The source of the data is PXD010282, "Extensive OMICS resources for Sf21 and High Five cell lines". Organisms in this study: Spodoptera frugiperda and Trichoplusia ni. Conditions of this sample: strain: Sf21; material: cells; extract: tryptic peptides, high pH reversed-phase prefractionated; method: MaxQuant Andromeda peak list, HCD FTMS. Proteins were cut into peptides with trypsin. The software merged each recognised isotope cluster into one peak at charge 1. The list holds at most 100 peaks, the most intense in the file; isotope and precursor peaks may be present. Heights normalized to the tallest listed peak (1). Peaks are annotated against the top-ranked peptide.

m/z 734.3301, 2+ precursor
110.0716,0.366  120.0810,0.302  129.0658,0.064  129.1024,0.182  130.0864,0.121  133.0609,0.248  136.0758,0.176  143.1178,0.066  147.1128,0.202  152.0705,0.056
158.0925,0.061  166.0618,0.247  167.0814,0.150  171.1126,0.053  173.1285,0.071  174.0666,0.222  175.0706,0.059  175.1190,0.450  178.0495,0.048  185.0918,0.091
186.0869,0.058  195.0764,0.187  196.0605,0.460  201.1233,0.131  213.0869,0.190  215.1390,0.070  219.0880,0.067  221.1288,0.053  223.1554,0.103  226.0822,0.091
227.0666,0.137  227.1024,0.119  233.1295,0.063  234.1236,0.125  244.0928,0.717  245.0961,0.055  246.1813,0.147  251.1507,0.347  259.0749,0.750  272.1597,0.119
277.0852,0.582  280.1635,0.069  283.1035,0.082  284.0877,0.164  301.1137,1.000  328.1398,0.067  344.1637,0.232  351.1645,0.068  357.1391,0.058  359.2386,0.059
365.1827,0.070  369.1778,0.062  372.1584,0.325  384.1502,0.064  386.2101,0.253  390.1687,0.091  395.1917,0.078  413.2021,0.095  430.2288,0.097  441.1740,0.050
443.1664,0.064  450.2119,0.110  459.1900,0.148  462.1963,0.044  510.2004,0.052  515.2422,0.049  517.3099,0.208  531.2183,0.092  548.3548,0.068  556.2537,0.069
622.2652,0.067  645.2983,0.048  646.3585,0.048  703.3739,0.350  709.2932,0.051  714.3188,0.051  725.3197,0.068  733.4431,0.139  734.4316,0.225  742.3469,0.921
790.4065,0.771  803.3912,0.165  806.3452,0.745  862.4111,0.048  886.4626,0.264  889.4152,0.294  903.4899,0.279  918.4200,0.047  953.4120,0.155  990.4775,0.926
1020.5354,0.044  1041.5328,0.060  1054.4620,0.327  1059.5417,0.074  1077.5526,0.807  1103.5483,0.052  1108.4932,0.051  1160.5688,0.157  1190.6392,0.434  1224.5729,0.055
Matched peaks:
y1 +R 175.1190
y3 +M[Oxidation]Q 450.2119
y5 +GD 622.2652
y6 +S 709.2932
y7 +P 806.3452
y8 +F 953.4120
y9 +T 1054.4620
y11 +GI 1224.5729
b2 +DQ 244.0928
b3 +G 301.1137
b5 +IT 515.2422
y1-NH3 158.0925
y6-CH4SO 645.2983
y8-CH4SO 889.4152
y10-CH4SO 1103.5483
y11-CH4SO 1160.5688
b2-H2O 226.0822
b2-NH3 227.0666
b3-H2O 283.1035
b3-NH3 284.0877
b7-NH3 742.3469
p-H2O++ 725.3197
int. GIT 272.1597
int. PSGD 357.1391
imm. F 120.0810
b2 iso1 245.0961
Matches:
1. DQGITFPSGDM[Oxidation]QR, 99%
Modified residues: oxidation on M11 | Monoisotopic mass: 1466.6460 Da | Precursor mass error: -0.2 ppm | Share of listed intensity explained: 33% | Bonds covered: 9 of 12 | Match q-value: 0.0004 | Measured neutral mass: 1466.646 Da | Residues the ladder does not order: D1-Q2, G9-D10, M11-Q12